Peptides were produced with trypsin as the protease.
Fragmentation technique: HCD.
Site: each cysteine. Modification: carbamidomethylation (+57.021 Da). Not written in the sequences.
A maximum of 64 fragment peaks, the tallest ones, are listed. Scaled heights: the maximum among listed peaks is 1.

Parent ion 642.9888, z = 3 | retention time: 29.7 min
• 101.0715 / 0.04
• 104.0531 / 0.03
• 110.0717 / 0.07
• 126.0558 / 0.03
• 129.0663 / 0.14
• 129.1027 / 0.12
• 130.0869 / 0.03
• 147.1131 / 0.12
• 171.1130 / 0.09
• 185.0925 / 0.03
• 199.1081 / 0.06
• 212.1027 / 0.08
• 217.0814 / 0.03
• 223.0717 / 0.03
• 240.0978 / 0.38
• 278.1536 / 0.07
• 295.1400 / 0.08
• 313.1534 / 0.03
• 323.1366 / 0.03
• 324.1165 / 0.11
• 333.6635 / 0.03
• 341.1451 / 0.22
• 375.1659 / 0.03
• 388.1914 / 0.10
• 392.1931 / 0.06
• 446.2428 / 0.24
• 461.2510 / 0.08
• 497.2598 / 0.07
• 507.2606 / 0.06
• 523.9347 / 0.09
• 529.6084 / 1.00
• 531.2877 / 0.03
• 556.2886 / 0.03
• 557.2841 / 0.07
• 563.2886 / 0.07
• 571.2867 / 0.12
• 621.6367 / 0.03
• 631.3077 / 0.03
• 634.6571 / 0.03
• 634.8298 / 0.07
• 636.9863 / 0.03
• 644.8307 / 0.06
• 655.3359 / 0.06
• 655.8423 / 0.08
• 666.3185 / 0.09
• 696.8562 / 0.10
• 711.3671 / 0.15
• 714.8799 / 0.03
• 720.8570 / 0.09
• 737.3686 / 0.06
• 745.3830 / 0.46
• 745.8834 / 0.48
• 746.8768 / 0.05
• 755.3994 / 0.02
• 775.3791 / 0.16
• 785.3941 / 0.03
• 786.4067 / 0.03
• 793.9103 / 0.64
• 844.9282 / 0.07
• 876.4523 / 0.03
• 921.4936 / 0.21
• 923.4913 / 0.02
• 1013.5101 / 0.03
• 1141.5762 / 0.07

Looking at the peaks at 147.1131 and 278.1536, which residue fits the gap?
A residue mass of 131.0405, that of methionine (M), matches the observed gap of 131.0405.

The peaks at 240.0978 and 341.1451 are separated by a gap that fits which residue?
The peaks are 101.0473 apart, matching threonine (T) with residue mass 101.0477.

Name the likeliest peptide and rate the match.
[Gln->pyro-Glu]-QQTPPSQQQPLHQPAMK
Match confidence: almost certain
Lower-ranked matches: n/a

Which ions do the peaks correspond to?
  529.61 y14^3
  793.91 y14^2
  745.88 y13^2+i
  745.38 y13^2
  240.10 b2
  446.24 y4
  341.15 b3
  921.49 y8
  711.37 y6
  147.11 y1
  129.10 y1-H2O
  324.12 b3-NH3
  696.86 y12^2
  171.11 internal TP-CO
  666.32 internal PPSQQQ
  212.10 a2
  461.25 y8^2
  563.29 y15^3
  110.07 immonium H
  278.15 y2
  644.83 y11-NH3^2
  199.11 internal TP
  101.07 immonium Q
  223.07 b2-NH3
  130.09 y1-NH3
  104.05 immonium M
  323.14 b3-H2O
  185.09 internal PS
  636.99 p-H2O^3
  785.39 y14-NH3^2
  313.15 a3